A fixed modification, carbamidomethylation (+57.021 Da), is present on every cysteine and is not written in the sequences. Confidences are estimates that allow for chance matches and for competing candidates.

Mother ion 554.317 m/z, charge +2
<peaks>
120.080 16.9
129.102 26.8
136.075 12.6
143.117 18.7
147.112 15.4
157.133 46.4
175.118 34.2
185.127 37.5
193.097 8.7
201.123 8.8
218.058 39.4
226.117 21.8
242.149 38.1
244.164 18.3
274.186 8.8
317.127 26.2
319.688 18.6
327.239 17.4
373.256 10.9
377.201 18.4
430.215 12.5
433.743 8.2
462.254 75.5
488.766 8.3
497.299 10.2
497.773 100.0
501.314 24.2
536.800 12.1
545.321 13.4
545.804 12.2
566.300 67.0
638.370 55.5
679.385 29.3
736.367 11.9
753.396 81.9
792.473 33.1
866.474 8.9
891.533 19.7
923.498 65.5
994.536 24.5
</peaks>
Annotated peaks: 157.133 = a2, 175.118 = y1, 185.127 = b2, 242.149 = b3, 274.186 = y2, 319.688 = y5 2+, 373.256 = y3, 377.201 = y6 2+, 433.743 = y7 2+, 462.254 = y8 2+, 488.766 = y9-H2O 2+, 497.773 = y9 2+, 501.314 = y4, 545.804 = prec-NH3 2+, 638.370 = y5, 736.367 = y6-NH3, 753.396 = y6, 866.474 = y7, 923.498 = y8, 994.536 = y9
Matches:
  LAGIDHQVVR: very high
Mods: none
Formula: C48H82N16O14
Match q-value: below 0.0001
Organism: Caenorhabditis elegans
Precursor neutral mass: 1106.619 Da

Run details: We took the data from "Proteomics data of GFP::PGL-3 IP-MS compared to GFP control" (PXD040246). Sampled organism(s): Caenorhabditis elegans. Recorded for this sample: material: embryos; treatment: heat stress (26 °C); extract: GFP-Trap immunoprecipitation. The proteins had been digested by trypsin. The measurements used Orbitrap Exploris 480 as the mass spectrometer and HCD for fragmentation.